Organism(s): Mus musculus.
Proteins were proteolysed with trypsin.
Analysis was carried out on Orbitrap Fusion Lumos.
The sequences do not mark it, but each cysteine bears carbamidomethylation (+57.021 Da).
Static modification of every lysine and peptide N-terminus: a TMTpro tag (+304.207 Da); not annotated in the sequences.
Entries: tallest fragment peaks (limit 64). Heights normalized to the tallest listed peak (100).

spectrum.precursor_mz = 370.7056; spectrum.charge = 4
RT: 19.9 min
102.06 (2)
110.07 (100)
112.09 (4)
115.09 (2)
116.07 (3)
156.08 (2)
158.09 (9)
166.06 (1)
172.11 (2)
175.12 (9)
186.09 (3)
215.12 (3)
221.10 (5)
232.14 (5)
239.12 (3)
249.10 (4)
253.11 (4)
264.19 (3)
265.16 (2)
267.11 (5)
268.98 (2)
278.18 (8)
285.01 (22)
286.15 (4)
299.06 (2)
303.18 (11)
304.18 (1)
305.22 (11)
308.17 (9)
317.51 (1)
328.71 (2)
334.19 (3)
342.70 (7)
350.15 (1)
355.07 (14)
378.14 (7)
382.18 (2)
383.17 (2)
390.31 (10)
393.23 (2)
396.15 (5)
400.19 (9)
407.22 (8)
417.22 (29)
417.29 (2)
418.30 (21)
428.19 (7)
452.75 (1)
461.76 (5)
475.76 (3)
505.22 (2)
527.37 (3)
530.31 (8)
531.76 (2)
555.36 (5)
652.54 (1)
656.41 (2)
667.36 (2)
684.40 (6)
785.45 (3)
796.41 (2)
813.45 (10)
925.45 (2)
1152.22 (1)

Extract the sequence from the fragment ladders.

Given a precursor m/z of 370.7056 and a charge of 4+, the neutral mass equals 1478.793 Da.

Stepping through the y ions from the C-terminus, beginning from water plus a proton (19.018):
y1 175.12: +156.10 = R
y2 232.14: +57.02 = G
y3 303.18: +71.04 = A
y4 417.22: +114.04 = N
y5 530.31: +113.09 = L/I
y6 667.36: +137.05 = H
y7 796.41: +129.05 = E
y8 925.45: +129.04 = E
How far from the last y ion to MH+? 554.35 = a gap that could be H + L/I, after taking off the terminal +304.21

b ladder from the N-terminus, baseline proton = 1.007:
b1 418.30: +417.29 = L/I with the terminal +304.21
b2 555.36: +137.06 = H
b3 684.40: +129.04 = E
b4 813.45: +129.05 = E

Result: LHEEHINAGR, 1478.791 Da (calculated). Telling L from I takes more than these masses.

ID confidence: 99%
Labelled peaks: {"Imm-E": 102.06, "Imm-H": 110.07, "Imm-R-NH3": 112.09, "y1-NH3": 158.09, "y1": 175.12, "int. NA": 186.09, "y2-NH3": 215.12, "y2": 232.14, "int. HE-CO": 239.12, "int. HE-H2O": 249.10, "int. HE": 267.11, "b2++": 278.18, "y3-NH3": 286.15, "y3": 303.18, "tag ion": 305.22, "b5+++": 317.51, "y6++": 334.19, "b3++": 342.70, "int. HEE-H2O": 378.14, "a1": 390.31, "int. HEE": 396.15, "y4-NH3": 400.19, "b4++": 407.22, "y4": 417.22, "b1": 418.30, "b5++": 475.76, "a2": 527.37, "y5": 530.31, "y9++": 531.76, "b2": 555.36, "a3": 656.41, "y6": 667.36, "b3": 684.40, "a4": 785.45, "y7": 796.41, "b4": 813.45, "y8": 925.45}